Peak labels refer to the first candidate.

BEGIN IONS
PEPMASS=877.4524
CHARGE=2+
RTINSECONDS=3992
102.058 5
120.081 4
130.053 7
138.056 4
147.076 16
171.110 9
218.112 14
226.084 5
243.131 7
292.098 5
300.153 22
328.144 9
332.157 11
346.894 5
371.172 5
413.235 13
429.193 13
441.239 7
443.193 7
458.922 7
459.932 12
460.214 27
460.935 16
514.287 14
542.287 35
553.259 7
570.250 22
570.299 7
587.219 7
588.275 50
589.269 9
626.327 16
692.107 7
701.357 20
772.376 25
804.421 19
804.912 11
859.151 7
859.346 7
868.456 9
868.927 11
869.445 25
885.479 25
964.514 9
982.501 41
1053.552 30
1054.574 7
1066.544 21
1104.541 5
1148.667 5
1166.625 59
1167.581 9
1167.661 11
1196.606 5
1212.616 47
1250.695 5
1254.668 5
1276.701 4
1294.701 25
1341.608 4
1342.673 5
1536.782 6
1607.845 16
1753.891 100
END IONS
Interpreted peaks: 147.076 y1; 171.110 b2; 218.112 y2; 243.131 int. EL; 300.153 b3; 332.157 y3; 413.235 b4; 443.193 y4-NH3; 460.214 y4; 514.287 a5; 542.287 b5; 588.275 y5; 701.357 y6; 868.456 precursor-H2O++; 868.927 precursor-NH3++; 885.479 y8; 964.514 b9-H2O; 982.501 b9; 1053.552 b10; 1166.625 b11; 1212.616 y11; 1276.701 b12-H2O; 1294.701 b12; 1536.782 b14; 1607.845 b15; 1753.891 precursor
Leading candidate: IGELEPTELAIQQNAQ
Estimated confidence: 99%
Alternatives: none found
Modifications: none | Formula: C75H124N20O28 | Calculated mass: 1752.8894 Da | Precursor mass error: +0.5 ppm | Matched intensity: 64% | Backbone bonds with an ion: 12 of 15 | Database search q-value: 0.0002 | Measured neutral mass: 1752.890 Da

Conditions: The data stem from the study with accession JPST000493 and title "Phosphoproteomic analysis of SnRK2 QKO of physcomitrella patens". Phosphopeptide analysis by LC-MS/MS on a TripleTOF 5600; identification with Mascot and label-free quantification with Skyline. Recorded for this sample: organism: Physcomitrella patens. The enzyme used for digestion was trypsin. The peptides were measured on TripleTOF 5600.